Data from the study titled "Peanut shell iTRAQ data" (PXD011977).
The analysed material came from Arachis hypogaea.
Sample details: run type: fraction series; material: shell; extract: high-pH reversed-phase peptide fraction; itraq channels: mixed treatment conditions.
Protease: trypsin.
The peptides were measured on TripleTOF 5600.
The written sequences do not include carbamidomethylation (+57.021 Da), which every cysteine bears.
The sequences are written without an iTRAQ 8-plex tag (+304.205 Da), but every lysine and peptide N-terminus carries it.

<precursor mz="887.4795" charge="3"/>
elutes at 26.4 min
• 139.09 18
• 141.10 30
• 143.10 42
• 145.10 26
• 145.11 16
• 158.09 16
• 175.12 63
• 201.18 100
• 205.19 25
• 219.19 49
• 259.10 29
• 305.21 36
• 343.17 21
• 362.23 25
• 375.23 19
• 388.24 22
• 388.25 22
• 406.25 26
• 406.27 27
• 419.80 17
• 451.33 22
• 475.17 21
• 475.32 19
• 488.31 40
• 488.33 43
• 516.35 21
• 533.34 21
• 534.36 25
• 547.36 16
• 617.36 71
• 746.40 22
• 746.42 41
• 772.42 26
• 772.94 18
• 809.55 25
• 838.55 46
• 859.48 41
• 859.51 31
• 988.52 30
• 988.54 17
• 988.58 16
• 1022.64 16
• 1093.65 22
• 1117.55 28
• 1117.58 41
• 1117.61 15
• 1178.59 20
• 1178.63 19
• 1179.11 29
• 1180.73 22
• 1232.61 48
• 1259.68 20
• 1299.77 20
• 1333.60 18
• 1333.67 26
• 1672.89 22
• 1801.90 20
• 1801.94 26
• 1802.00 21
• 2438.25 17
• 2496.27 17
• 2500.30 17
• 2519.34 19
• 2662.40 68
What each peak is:
* 175.12 = y1 +R
* 375.23 = y3 +TV
* 488.31 = y4 +L
* 617.36 = y5 +E
* 746.40 = y6 +E
* 859.48 = y7 +I
* 988.54 = y8 +E
* 1117.58 = y9 +E
* 1232.61 = y10 +D
* 1333.67 = y11 +T
* 406.25 = b1 +T
* 838.55 = b2 +K
* 1022.64 = b4 +PS
* 1180.73 = b6 +AS
* 772.42 = b9 2+ +FTD
* 1672.89 = b10 +E
* 1801.94 = b11 +E
* 158.09 = y1-NH3
Candidate sequences:
- TKPSASFTDEEIEELTVR (confidence 0.99)
Elemental formula: C102[13C]14H190N28[15N]2O40; Theoretical neutral mass: 2659.4166 Da; Precursor error: +0.0 ppm; Explained intensity: 32%; Cleavages seen: 14 of 17; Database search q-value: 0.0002; Measured neutral mass: 2659.417 Da